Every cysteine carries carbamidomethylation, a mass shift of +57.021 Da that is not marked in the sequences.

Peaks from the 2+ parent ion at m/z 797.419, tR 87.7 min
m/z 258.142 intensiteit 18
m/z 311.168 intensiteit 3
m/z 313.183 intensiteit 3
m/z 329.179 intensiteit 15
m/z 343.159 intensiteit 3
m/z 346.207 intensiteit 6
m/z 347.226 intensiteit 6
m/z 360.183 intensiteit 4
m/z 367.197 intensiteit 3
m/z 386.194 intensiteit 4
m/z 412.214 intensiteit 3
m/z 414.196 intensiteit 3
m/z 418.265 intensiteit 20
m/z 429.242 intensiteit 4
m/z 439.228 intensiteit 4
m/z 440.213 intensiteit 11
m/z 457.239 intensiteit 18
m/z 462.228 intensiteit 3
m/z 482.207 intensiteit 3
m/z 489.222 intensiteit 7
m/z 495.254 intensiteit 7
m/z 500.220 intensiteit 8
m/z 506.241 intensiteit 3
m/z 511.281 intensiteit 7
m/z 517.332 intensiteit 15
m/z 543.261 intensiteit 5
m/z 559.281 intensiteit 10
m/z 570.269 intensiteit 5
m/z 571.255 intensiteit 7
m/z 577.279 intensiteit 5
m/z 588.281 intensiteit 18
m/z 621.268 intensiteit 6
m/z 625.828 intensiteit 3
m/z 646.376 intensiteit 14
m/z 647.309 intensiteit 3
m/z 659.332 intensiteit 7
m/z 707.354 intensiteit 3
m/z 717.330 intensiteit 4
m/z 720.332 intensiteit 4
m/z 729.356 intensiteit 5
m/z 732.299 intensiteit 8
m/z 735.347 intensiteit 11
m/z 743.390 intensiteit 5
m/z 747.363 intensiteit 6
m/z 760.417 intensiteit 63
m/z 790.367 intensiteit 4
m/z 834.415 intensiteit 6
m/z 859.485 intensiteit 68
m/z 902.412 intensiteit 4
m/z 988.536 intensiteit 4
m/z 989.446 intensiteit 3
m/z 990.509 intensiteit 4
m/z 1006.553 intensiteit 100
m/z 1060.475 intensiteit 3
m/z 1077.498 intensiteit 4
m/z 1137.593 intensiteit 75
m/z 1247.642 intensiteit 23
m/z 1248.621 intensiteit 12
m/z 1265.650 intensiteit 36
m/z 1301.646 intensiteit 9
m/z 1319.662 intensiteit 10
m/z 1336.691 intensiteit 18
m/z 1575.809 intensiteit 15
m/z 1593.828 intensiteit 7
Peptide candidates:
1) SGLAQMFVNEVASIK (prob. 0.99)
Modified residues: none
Chemical formula: C70H116N18O22S
Monoisotopic mass: 1592.8232 Da
Bond coverage: 10 of 14
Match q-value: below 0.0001
Fragment assignments:
m/z 258.14: b3
m/z 311.17: b4-18
m/z 329.18: b4
m/z 343.16: int VNE
m/z 347.23: y3
m/z 414.20: int NEVA
m/z 418.27: y4
m/z 429.24: a5
m/z 439.23: b5-18
m/z 440.21: b5-17
m/z 457.24: b5
m/z 506.24: int QMFV
m/z 517.33: y5
m/z 570.27: b6-18
m/z 571.26: b6-17
m/z 588.28: b6
m/z 646.38: y6
m/z 707.35: a7
m/z 717.33: b7-18
m/z 735.35: b7
m/z 743.39: y7-17
m/z 760.42: y7
m/z 834.42: b8
m/z 859.49: y8
m/z 988.54: y9-18
m/z 1006.55: y9
m/z 1060.48: b10-17
m/z 1077.50: b10
m/z 1137.59: y10
m/z 1247.64: y11-18
m/z 1248.62: y11-17
m/z 1265.65: y11
m/z 1319.66: y12-17
m/z 1336.69: y12
m/z 1593.83: precursor

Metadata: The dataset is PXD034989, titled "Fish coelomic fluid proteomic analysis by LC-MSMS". Proteins were proteolysed with trypsin. Spectra were acquired on timsTOF Pro.